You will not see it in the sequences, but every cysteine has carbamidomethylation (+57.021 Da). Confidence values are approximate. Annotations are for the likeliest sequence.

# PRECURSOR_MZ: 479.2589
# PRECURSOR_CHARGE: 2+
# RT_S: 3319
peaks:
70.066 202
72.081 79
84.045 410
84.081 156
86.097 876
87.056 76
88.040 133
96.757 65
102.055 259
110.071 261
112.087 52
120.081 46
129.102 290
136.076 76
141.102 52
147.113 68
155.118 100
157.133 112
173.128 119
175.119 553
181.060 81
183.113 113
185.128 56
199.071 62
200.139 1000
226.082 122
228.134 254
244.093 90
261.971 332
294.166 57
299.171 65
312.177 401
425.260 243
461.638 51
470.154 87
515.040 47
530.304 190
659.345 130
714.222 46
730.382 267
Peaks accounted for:
72.081	Imm-V
84.045	Imm-E-H2O
86.097	Imm-L/I
87.056	a_1
102.055	Imm-E
112.087	Imm-R-NH3
157.133	internal-IA-CO
175.119	y_1
185.128	internal-IA
200.139	a_2
226.082	internal-EGG-H2O
228.134	b_2
244.093	internal-EGG
299.171	b_3
530.304	y_6
659.345	y_7
730.382	y_8
Top candidate: NIAEGGVAAR
Confidence in the match: very likely
Could also be: none in contention
Elemental formula: C39H68N14O14 | Mass error: -0.7 ppm | Intensity explained: 60% | Cleavages seen: 4 of 9 | Source protein: PDZ domain-containing protein (TRIADDRAFT_27973, B3S1C8) | Stretches of unproven order: N1-I2, G5-A9

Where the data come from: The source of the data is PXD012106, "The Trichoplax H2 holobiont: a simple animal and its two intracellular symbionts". This sample is of Trichoplax sp. H2 origin. Sample details: material: whole animals. The digest was prepared with trypsin. Fragmentation by HCD; spectra measured on Q Exactive.